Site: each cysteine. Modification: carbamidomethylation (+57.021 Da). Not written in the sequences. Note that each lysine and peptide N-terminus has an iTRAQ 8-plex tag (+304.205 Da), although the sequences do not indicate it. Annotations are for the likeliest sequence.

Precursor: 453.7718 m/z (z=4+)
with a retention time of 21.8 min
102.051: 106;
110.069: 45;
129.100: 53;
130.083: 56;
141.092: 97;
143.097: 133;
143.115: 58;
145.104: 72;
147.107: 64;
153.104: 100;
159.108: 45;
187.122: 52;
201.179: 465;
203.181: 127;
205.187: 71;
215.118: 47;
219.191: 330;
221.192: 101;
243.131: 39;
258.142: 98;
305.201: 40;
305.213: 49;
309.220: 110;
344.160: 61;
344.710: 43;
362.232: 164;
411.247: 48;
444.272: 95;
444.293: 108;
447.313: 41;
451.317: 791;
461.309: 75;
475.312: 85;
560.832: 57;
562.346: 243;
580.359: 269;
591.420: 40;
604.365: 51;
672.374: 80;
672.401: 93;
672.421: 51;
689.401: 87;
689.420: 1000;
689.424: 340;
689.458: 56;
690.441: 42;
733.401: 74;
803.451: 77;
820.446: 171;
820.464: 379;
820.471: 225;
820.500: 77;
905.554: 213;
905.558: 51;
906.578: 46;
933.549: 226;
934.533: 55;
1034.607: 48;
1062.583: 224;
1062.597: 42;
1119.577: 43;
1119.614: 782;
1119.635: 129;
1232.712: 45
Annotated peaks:
451.317: y1
580.359: y2
461.309: b1
689.424: b3
820.464: b4
933.549: b5
1062.597: b6
1119.614: b7
1232.712: b8
562.346: y2-H2O
672.401: b3-NH3
672.374: b9-H2O^2+
905.554: a5
305.213: tag ion
Putative IDs:
1) RIDMIEGLEK 99%
Mods: only the fixed ones | Chemical formula: C65[13C]14H138N20[15N]2O23S | Monoisotopic mass: 1811.0436 Da | Explained intensity: 39% | Bonds covered: 8 of 9 | Neutral mass: 1811.058 Da | Residues the ladder does not order: I2-D3

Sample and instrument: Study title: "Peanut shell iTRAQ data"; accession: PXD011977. The sample material stems from Arachis hypogaea. Conditions of this sample: run type: fraction series; material: shell; extract: high-pH reversed-phase peptide fraction; itraq channels: mixed treatment conditions. Cleaved with trypsin. Instrument for these spectra: TripleTOF 5600.